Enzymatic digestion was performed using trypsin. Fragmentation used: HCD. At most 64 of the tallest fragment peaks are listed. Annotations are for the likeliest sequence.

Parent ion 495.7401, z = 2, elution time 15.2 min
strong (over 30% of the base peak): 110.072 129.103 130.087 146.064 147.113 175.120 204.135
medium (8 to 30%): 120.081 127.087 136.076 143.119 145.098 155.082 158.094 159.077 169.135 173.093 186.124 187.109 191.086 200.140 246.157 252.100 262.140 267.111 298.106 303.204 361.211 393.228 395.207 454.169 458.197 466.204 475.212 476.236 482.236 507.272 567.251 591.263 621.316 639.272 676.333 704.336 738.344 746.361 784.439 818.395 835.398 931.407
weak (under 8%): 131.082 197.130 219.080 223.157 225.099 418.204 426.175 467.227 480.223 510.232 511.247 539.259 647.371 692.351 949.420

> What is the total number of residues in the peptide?
Its length is 9 residues.

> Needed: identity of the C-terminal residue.
The residue is lysine (K).

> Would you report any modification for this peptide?
No, none.

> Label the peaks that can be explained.
147.113 -> y1, 262.140 -> y2, 361.211 -> y3, 476.236 -> y4, 591.263 -> y5, 818.395 -> y7, 173.093 -> b2, 129.103 -> y1-H2O, 130.087 -> y1-NH3, 155.082 -> b2-H2O, 145.098 -> a2

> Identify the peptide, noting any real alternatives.
1) ATNIDDVDK - very strong